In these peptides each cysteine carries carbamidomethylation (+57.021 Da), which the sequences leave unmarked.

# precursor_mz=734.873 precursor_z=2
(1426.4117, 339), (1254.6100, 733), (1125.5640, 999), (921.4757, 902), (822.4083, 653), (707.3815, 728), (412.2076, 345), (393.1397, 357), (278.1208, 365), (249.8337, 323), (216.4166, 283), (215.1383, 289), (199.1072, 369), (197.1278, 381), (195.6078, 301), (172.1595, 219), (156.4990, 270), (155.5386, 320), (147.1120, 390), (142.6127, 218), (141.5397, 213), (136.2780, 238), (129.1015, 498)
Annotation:
707.3815 y6+
822.4083 y7+
921.4757 y8+
1125.5640 y10+
1254.6100 y11+
215.1383 b2+
197.1278 b2-H2O+
Best candidate: ITEGFVDAFGKER [90%]
Modified residues: none | Matched intensity: 48% | Protein's organism: Flavobacterium johnsoniae | Measured neutral mass: 1467.731 Da | Order not shown by the fragments: I1-T2, G4-F5, A8-R13

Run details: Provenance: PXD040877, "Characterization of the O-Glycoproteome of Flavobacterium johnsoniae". The sample derives from Flavobacterium johnsoniae UW101. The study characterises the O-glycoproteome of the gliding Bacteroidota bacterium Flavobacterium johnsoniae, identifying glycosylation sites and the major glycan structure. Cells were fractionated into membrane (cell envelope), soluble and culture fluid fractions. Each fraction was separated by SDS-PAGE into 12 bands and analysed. The sample: strain: UW101; extract: SDS-PAGE gel bands, trypsin digest. Enzyme: trypsin. Instrument used: Orbitrap Fusion Lumos.